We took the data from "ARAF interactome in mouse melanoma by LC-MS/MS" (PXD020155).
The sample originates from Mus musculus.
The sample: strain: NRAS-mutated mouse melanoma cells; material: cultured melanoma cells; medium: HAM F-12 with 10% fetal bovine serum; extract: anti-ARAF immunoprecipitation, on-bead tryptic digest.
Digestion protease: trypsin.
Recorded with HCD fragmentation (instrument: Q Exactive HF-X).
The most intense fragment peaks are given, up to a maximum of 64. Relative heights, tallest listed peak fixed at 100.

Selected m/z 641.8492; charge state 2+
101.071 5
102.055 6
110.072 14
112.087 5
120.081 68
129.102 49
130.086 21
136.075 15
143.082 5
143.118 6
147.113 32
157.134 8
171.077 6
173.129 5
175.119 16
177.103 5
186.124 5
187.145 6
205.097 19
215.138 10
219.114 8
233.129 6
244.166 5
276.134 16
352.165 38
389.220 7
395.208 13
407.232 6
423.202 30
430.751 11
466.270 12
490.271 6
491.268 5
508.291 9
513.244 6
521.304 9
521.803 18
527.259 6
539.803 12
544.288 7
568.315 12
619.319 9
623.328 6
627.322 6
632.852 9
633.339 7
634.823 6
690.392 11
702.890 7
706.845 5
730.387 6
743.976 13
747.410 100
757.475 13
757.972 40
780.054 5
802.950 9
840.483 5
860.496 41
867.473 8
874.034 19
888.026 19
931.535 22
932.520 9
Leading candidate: FGFAIGSQTARK, 0.99
Bond coverage: 7 of 11; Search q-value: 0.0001; Stretches of unproven order: S7-R11
Fragment annotation:
101.071 5 imm. Q
102.055 6 ?
110.072 14 ?
112.087 5 imm. R-17
120.081 68 imm. F
129.102 49 y1-18
130.086 21 y1-17
136.075 15 ?
143.082 5 ?
143.118 6 ?
147.113 32 y1
157.134 8 ?
171.077 6 ?
173.129 5 ?
175.119 16 ?
177.103 5 a2
186.124 5 ?
187.145 6 ?
205.097 19 b2
215.138 10 ?
219.114 8 internal FA
233.129 6 ?
244.166 5 ?
276.134 16 internal GFA
352.165 38 b3
389.220 7 internal GFAI
395.208 13 a4
407.232 6 ?
423.202 30 b4
430.751 11 y8^2
466.270 12 y9^2
490.271 6 ?
491.268 5 ?
508.291 9 ?
513.244 6 ?
521.304 9 ?
521.803 18 ?
527.259 6 ?
539.803 12 y10^2
544.288 7 ?
568.315 12 y11^2
619.319 9 ?
623.328 6 ?
627.322 6 ?
632.852 9 ?
633.339 7 parent-17^2
634.823 6 ?
690.392 11 y6
702.890 7 ?
706.845 5 ?
730.387 6 y7-17
743.976 13 ?
747.410 100 y7
757.475 13 ?
757.972 40 ?
780.054 5 ?
802.950 9 ?
840.483 5 ?
860.496 41 y8
867.473 8 ?
874.034 19 ?
888.026 19 ?
931.535 22 y9
932.520 9 ?